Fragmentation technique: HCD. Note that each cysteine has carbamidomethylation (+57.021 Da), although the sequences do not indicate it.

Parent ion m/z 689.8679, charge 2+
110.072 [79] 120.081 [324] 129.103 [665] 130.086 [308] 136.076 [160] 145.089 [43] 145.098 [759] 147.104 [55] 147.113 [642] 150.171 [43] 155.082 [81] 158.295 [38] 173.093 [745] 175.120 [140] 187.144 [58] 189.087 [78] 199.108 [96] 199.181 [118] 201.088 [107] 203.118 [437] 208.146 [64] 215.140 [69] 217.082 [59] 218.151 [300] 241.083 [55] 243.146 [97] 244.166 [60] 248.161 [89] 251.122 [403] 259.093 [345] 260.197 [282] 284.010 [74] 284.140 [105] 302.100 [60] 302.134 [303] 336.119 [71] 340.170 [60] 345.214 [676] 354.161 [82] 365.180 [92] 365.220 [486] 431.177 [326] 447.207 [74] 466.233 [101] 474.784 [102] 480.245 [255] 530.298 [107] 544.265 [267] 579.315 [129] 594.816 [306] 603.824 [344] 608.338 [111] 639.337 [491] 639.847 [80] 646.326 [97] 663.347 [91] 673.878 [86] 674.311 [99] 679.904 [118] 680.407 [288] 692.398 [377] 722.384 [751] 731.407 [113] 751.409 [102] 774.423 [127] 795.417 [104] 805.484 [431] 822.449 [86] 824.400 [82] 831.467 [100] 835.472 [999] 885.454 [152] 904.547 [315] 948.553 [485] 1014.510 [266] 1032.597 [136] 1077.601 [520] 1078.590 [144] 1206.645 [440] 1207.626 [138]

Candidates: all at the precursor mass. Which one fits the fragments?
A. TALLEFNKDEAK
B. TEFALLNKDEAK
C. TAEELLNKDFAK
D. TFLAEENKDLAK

C
A count of matched b and y ions gives 6 for A, 3 for B, 18 for C and 3 for D.

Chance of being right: 0.99
Peak labels: 147.113 y1 | 218.151 y2 | 365.220 y3 | 480.245 y4 | 608.338 y5 | 722.384 y6 | 835.472 y7 | 948.553 y8 | 474.784 y8^2 | 1077.601 y9 | 1206.645 y10 | 603.824 y10^2 | 639.337 y11^2 | 173.093 b2 | 302.134 b3 | 431.177 b4 | 544.265 b5 | 1014.510 b9 | 129.103 y1-18 | 130.086 y1-17 | 530.298 y9-18^2 | 594.816 y10-18^2 | 155.082 b2-18 | 145.098 a2 | 201.088 int(AE) | 241.083 int(EE-18) | 243.146 int(NK) | 259.093 int(EE) | 120.081 imm. F